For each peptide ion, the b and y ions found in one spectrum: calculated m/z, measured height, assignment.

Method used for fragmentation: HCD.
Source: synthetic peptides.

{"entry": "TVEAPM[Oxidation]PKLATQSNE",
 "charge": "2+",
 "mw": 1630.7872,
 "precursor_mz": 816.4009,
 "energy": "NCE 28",
 "data": [[148.060, 8, "y1"], [201.123, 100, "b2"], [262.103, 38, "y2"], [330.166, 96, "b3"], [349.135, 30, "y3"], [401.203, 45, "b4"], [477.194, 11, "y4"], [578.242, 11, "y5"], [616.303, 60, "y11²⁺"], [642.337, 7, "b12²⁺"], [645.291, 11, "b6"], [651.822, 16, "y12²⁺"], [685.853, 9, "b13²⁺"], [983.523, 11, "b9"], [987.511, 39, "y9"], [1054.560, 24, "b10"], [1155.608, 15, "b11"], [1231.599, 84, "y11"], [1283.666, 21, "b12"], [1302.636, 20, "y12"], [1370.698, 9, "b13"], [1431.678, 13, "y13"]]}

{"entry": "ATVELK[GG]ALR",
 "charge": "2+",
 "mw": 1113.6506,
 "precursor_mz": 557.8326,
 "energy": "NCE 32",
 "data": [[173.092, 18, "b2"], [175.119, 18, "y1"], [272.160, 1, "b3"], [288.203, 8, "y2"], [357.735, 10, "y5²⁺"], [359.240, 26, "y3"], [401.203, 9, "b4"], [422.256, 4, "y6²⁺"], [471.790, 16, "y7²⁺"], [514.287, 2, "b5"], [522.314, 3, "y8²⁺"], [601.378, 47, "y4"], [714.462, 62, "y5"], [756.425, 3, "b6"], [827.462, 1, "b7"], [843.505, 100, "y6"], [942.573, 42, "y7"], [1043.621, 3, "y8"]]}

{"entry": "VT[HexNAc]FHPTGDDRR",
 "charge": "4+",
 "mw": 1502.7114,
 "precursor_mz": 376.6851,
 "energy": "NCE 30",
 "data": [[166.114, 12, "y2²⁺"], [175.119, 19, "y1"], [223.627, 54, "y3²⁺"], [309.651, 2, "y5²⁺"], [318.490, 16, "y8³⁺"], [331.220, 16, "y2"], [360.175, 5, "y6²⁺"], [367.513, 3, "y9³⁺"], [408.702, 100, "y7²⁺"], [446.247, 4, "y3"], [477.231, 20, "y8²⁺"], [550.765, 19, "y9²⁺"], [551.271, 9, "b3"], [719.343, 3, "y6"], [816.396, 10, "y7"]]}

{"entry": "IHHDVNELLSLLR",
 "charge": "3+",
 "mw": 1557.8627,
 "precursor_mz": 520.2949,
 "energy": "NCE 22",
 "data": [[175.119, 2, "y1"], [244.663, 1, "y4²⁺"], [251.150, 1, "b2"], [288.203, 6, "y2"], [301.205, 9, "y5²⁺"], [301.656, 2, "b5²⁺"], [357.747, 4, "y6²⁺"], [358.677, 9, "b6²⁺"], [401.287, 10, "y3"], [423.199, 64, "b7²⁺"], [479.290, 3, "y8²⁺"], [479.741, 100, "b8²⁺"], [488.319, 75, "y4"], [503.236, 2, "b4"], [536.283, 35, "b9²⁺"], [579.799, 7, "b10²⁺"], [601.403, 73, "y5"], [602.305, 5, "b5"], [654.867, 2, "y11²⁺"], [714.487, 13, "y6"], [716.347, 3, "b6"], [843.530, 3, "y7"], [845.390, 17, "b7"], [958.474, 11, "b8"]]}

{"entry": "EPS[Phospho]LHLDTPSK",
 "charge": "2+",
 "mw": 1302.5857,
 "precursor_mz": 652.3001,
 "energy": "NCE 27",
 "data": [[147.113, 31, "y1"], [234.145, 18, "y2"], [331.198, 73, "y3"], [399.211, 16, "y7²⁺"], [432.245, 100, "y4"], [455.753, 21, "y8²⁺"], [547.272, 46, "y5"], [587.779, 16, "y10²⁺"], [660.356, 54, "y6"], [797.415, 63, "y7"], [910.499, 14, "y8"], [1077.498, 5, "y9"]]}

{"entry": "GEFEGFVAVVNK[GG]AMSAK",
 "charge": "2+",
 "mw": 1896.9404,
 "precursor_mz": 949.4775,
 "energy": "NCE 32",
 "data": [[187.071, 20, "b2"], [305.182, 16, "y3"], [334.140, 51, "b3"], [463.182, 9, "b4"], [507.260, 18, "y5"], [667.272, 12, "b6"], [749.397, 19, "y6"], [766.341, 8, "b7"], [837.378, 9, "b8"], [863.440, 41, "y7"], [962.509, 63, "y8"], [1061.577, 58, "y9"], [1132.614, 100, "y10"], [1231.683, 66, "y11"], [1378.751, 13, "y12"], [1435.773, 26, "y13"]]}

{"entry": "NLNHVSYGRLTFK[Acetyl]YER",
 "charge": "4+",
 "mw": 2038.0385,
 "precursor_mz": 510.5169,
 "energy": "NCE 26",
 "data": [[175.119, 8, "y1"], [228.134, 7, "b2"], [234.116, 8, "y3²⁺"], [304.162, 20, "y2"], [319.169, 11, "y4²⁺"], [392.703, 5, "y5²⁺"], [458.910, 2, "y10³⁺"], [467.225, 87, "y3"], [479.236, 5, "b4"], [566.630, 22, "y13³⁺"], [577.807, 2, "b10²⁺"], [578.305, 2, "b5"], [579.302, 1, "b14³⁺"], [604.644, 100, "y14³⁺"], [606.330, 39, "y9²⁺"], [628.331, 4, "b11²⁺"], [637.330, 23, "y4"], [642.339, 42, "y15³⁺"], [665.337, 1, "b6"], [687.862, 48, "y10²⁺"], [701.865, 16, "b12²⁺"], [731.378, 69, "y11²⁺"], [780.912, 32, "y12²⁺"], [784.399, 3, "y5"], [786.918, 2, "b13²⁺"], [849.442, 5, "y13²⁺"]]}

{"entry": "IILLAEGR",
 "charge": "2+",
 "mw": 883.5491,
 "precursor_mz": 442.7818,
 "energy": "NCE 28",
 "data": [[175.119, 1, "y1"], [227.175, 37, "b2"], [232.140, 6, "y2"], [329.698, 2, "y6²⁺"], [340.259, 9, "b3"], [361.183, 4, "y3"], [432.220, 25, "y4"], [545.304, 32, "y5"], [658.388, 100, "y6"], [771.472, 9, "y7"]]}

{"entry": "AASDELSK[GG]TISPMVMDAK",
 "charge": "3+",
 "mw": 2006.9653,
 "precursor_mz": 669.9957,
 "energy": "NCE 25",
 "data": [[143.081, 15, "b2"], [147.113, 14, "y1"], [218.150, 11, "y2"], [230.114, 5, "b3"], [345.140, 5, "b4"], [396.193, 35, "y7²⁺"], [439.709, 29, "y8²⁺"], [464.217, 10, "y4"], [474.183, 9, "b5"], [509.246, 7, "b9²⁺"], [563.286, 11, "y5"], [609.304, 4, "b11²⁺"], [667.844, 7, "y11²⁺"], [674.299, 5, "b7"], [694.326, 11, "y6"], [711.360, 16, "y12²⁺"], [767.902, 13, "y13²⁺"], [791.379, 82, "y7"], [832.423, 7, "y14²⁺"], [878.411, 100, "y8"], [889.937, 13, "y15²⁺"], [933.453, 35, "y16²⁺"], [991.495, 15, "y9"], [1017.485, 22, "b9"], [1092.543, 18, "y10"], [1130.569, 8, "b10"], [1217.601, 9, "b11"]]}

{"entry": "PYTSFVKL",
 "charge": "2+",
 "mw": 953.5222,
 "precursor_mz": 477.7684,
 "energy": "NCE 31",
 "data": [[132.102, 31, "y1"], [260.197, 100, "y2"], [261.123, 48, "b2"], [359.265, 20, "y3"], [362.171, 33, "b3"], [449.203, 8, "b4"], [506.334, 9, "y4"], [593.366, 20, "y5"], [596.271, 26, "b5"], [694.413, 69, "y6"], [857.477, 52, "y7"]]}

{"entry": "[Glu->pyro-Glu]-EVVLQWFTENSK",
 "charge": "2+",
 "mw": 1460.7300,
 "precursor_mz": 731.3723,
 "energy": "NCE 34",
 "data": [[147.113, 6, "y1"], [211.108, 2, "b2"], [234.145, 13, "y2"], [310.176, 55, "b3"], [348.188, 30, "y3"], [363.177, 1, "y6²⁺"], [423.260, 35, "b4"], [477.230, 21, "y4"], [551.319, 9, "b5"], [578.278, 58, "y5"], [725.346, 71, "y6"], [737.398, 15, "b6"], [911.426, 100, "y7"], [1039.484, 22, "y8"], [1152.568, 9, "y9"]]}